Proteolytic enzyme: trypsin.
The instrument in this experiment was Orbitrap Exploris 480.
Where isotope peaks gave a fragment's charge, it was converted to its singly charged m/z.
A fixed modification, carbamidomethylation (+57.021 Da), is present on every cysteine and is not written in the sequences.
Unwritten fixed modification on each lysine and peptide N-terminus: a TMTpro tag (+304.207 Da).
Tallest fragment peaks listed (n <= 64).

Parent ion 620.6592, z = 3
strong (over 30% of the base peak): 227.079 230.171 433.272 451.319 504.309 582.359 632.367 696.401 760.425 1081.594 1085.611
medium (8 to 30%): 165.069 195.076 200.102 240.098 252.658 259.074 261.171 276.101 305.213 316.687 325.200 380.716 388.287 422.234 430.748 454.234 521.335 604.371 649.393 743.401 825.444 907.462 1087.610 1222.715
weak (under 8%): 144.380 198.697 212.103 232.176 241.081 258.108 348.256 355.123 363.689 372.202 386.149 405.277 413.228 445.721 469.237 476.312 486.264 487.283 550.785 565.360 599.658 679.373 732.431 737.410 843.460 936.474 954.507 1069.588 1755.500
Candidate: QAQQM[Oxidation]QENMK, 99%
PTMs: oxidation on M5
Chemical formula: C64[13C]14H132N18[15N]4O25S2
Mass error: +1.7 ppm
Matched intensity: 55%
Backbone bonds with an ion: 9 of 9
Precursor neutral mass: 1858.956 Da
Order taken from the database: none
Assigned peaks: y1 451.319, y2 582.359, y3 696.401, y4 825.444, y4^2 413.228, b1 433.272, b2 504.309, b3 632.367, b4 760.425, b5 907.462, y3-NH3 679.373, y5-NH3 936.474, b2-NH3 487.283, b4-NH3 743.401, b5-CH4SO 843.460, a1 405.277, a2 476.312, a3 604.371, a4 732.431, internal AQ 200.102, internal QE-H2O 240.098, internal QE 258.108, internal QM[Oxidation] 276.101, tag ion 305.213